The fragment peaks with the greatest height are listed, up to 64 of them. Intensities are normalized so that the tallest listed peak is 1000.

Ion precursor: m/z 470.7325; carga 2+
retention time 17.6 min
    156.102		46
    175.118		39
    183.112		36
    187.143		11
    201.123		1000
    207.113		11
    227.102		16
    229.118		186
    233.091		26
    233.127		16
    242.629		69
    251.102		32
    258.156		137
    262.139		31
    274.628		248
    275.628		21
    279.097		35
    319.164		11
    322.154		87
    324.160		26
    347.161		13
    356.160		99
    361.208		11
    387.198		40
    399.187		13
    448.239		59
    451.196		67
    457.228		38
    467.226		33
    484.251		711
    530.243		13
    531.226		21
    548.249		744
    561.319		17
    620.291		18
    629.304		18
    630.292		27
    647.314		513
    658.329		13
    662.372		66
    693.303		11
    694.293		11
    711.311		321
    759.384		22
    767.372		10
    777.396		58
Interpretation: YDTISVDK, 0.90
Elemental formula: C41H65N9O16
Monoisotopic mass: 939.4549 Da
Intensity explained: 7%
Protein match: Saccharopepsin (PEP4, P07267)
Species: Saccharomyces cerevisiae
Order not fixed by the main ion series: D7-K8
Peak identities:
    156.102		46 <none>
    175.118		39 <none>
    183.112		36 <none>
    187.143		11 <none>
    201.123		1000 <none>
    207.113		11 <none>
    227.102		16 <none>
    229.118		186 <none>
    233.091		26 <none>
    233.127		16 <none>
    242.629		69 <none>
    251.102		32 <a(2)>
    258.156		137 <none>
    262.139		31 <y(2)>
    274.628		248 <none>
    275.628		21 <none>
    279.097		35 <b(2)>
    319.164		11 <none>
    322.154		87 <none>
    324.160		26 <none>
    347.161		13 <none>
    356.160		99 <none>
    361.208		11 <y(3)>
    387.198		40 <none>
    399.187		13 <none>
    448.239		59 <y(4)>
    451.196		67 <none>
    457.228		38 <none>
    467.226		33 <none>
    484.251		711 <none>
    530.243		13 <none>
    531.226		21 <none>
    548.249		744 <none>
    561.319		17 <y(5)>
    620.291		18 <none>
    629.304		18 <none>
    630.292		27 <none>
    647.314		513 <none>
    658.329		13 <none>
    662.372		66 <y(6)>
    693.303		11 <none>
    694.293		11 <none>
    711.311		321 <none>
    759.384		22 <y(7)-H2O>
    767.372		10 <none>
    777.396		58 <y(7)>

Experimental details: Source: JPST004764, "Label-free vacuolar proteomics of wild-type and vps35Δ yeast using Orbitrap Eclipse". Species: Saccharomyces cerevisiae. Experimental condition: strain: BY4741; material: isolated vacuoles; genotype: wild type; time: stationary phase. The peptides result from digestion with trypsin. Measured on Orbitrap Eclipse (HCD).